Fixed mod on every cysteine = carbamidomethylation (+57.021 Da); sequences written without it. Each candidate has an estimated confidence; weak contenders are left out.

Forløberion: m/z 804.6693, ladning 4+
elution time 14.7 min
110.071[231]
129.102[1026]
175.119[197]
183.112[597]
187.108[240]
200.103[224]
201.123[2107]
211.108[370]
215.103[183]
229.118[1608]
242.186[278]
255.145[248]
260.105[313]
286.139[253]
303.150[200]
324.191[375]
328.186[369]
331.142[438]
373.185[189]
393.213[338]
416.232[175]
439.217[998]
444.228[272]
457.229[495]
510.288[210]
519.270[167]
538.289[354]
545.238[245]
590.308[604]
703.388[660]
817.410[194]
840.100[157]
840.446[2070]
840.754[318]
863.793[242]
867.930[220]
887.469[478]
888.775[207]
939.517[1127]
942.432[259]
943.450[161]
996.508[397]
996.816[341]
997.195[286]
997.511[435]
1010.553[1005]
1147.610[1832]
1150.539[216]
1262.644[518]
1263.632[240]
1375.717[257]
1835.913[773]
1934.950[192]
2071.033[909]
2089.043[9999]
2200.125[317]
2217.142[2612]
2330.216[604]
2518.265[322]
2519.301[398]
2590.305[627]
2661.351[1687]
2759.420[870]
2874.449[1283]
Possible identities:
1) EVLDVAAGMIKPGVTTEEIDHAVHLACIAR	99%
Modified residues: only the fixed ones
Elemental formula: C139H231N39O44S2
Neutral mass: 3214.648 Da
Marked peaks:
imm H: 110.07
y1: 175.12
internal-DV-CO: 187.11
internal-AAG: 200.10
a2: 201.12
b2-H2O: 211.11
internal-DV: 215.10
b2: 229.12
internal-IK: 242.19
internal-AGM: 260.11
internal-DVA: 286.14
b3-H2O: 324.19
internal-VLD: 328.19
internal-AAGM: 331.14
b4-H2O: 439.22
b4: 457.23
y4: 519.27
b5-H2O: 538.29
y5: 590.31
y6: 703.39
y14^2: 817.41
y23^3: 840.10
y7: 840.45
y24^3: 863.79
y15^2: 867.93
y25^3: 887.47
y8: 939.52
y18^2: 996.51
y9: 1010.55
y10: 1147.61
y11: 1262.64
y12: 1375.72
y16: 1835.91
y17: 1934.95
y19-H2O: 2071.03
y19: 2089.04
y20-NH3: 2200.13
y20: 2217.14
y21: 2330.22
y23: 2518.27
y26: 2759.42
y27: 2874.45

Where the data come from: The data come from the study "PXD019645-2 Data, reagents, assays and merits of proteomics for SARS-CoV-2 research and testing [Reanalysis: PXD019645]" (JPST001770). Proteolysis was carried out with trypsin. Data acquired on Orbitrap Fusion Lumos.